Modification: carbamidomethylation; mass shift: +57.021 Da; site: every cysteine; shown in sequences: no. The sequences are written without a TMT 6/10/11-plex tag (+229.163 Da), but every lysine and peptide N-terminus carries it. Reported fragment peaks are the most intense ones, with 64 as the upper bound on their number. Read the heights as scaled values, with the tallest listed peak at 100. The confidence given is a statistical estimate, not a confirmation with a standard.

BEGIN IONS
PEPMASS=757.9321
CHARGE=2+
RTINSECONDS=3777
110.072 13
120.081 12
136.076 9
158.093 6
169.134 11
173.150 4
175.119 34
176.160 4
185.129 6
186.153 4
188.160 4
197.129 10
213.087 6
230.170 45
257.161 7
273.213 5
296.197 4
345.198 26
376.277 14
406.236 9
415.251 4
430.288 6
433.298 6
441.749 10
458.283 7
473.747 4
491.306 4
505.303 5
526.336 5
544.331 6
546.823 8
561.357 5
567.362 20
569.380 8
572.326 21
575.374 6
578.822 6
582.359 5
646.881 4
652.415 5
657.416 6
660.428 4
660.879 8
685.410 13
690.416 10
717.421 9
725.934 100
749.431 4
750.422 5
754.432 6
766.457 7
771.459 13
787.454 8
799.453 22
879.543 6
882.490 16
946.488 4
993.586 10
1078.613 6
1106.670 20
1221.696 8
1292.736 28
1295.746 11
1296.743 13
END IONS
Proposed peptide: DLNLNM(ox)PVVVR
Match confidence: 99%
Modified residues: oxidation on M6 | Calculated mass: 1513.8489 Da | Bonds covered: 7 of 10 | Species: Drosophila melanogaster | Measured neutral mass: 1513.850 Da | Order taken from the database: P7-V10
Labelled peaks: 175.119 -> y1, 569.380 -> y5, 345.198 -> b1, 458.283 -> b2, 572.326 -> b3, 685.410 -> b4, 799.453 -> b5, 946.488 -> b6, 158.093 -> y1-NH3, 257.161 -> y2-NH3, 652.415 -> y6-CH4SO, 766.457 -> y7-CH4SO, 879.543 -> y8-CH4SO, 993.586 -> y9-CH4SO, 1106.670 -> y10-CH4SO, 882.490 -> b6-CH4SO, 1078.613 -> b8-CH4SO, 430.288 -> a2, 544.331 -> a3, 657.416 -> a4, 771.459 -> a5, 725.934 -> precursor-CH4SO^2, 296.197 -> internal-PVV, 230.170 -> tag ion

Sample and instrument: The sample was sourced from Drosophila melanogaster. EdU pulse (about 10 min) or thymidine chase (30 min), formaldehyde fixation, click biotinylation, streptavidin capture; trypsin digestion, TMT10plex labelling, MudPIT LC-MS/MS on Exploris 480 (embryos) or Q Exactive HF (S2 cells), Proteome Discoverer search results. Sample details: extract: iPOND streptavidin pull-down of EdU-labelled nascent chromatin; multiplexed conditions: EdU pulse and thymidine chase replicates. Proteolytic enzyme: trypsin. Fragmented using HCD.